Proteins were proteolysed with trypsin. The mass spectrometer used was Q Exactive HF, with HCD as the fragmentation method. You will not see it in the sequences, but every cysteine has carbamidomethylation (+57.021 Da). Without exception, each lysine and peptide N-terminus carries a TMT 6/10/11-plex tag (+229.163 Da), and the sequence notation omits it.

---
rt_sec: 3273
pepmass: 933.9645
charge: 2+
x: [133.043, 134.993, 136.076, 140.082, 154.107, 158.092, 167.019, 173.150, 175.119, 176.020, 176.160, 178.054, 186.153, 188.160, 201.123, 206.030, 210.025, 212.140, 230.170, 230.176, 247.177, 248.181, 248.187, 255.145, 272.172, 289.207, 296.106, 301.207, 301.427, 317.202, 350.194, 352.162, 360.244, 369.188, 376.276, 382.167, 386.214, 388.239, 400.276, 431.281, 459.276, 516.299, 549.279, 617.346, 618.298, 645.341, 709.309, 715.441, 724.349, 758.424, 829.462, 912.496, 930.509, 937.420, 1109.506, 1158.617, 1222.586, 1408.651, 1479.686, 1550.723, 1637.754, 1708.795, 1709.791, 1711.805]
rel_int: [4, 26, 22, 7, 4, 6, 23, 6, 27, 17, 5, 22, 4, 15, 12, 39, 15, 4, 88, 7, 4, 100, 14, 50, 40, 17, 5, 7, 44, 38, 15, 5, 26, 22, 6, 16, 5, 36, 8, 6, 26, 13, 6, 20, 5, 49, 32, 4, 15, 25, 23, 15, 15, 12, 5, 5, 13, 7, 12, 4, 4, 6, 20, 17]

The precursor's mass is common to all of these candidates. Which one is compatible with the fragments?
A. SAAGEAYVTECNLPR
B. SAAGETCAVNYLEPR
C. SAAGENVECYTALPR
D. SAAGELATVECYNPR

D (SAAGELATVECYNPR).

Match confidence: confident
Annotated peaks: 133.043 is imm. C(cam); 136.076 is imm. Y; 158.092 is y(1)-NH3; 175.119 is y(1); 201.123 is int. TV; 230.170 is whole tag; 255.145 is y(2)-NH3; 272.172 is y(2); 289.207 is a(1); 317.202 is b(1); 360.244 is a(2); 369.188 is y(3)-NH3; 386.214 is y(3); 388.239 is b(2); 431.281 is a(3); 459.276 is b(3); 516.299 is b(4); 549.279 is y(4); 617.346 is a(5); 645.341 is b(5); 709.309 is y(5); 758.424 is b(6); 829.462 is b(7); 912.496 is b(8)-H2O; 930.509 is b(8); 937.420 is y(7); 1109.506 is y(9); 1158.617 is b(10); 1222.586 is y(10); 1408.651 is y(12); 1479.686 is y(13); 1550.723 is y(14)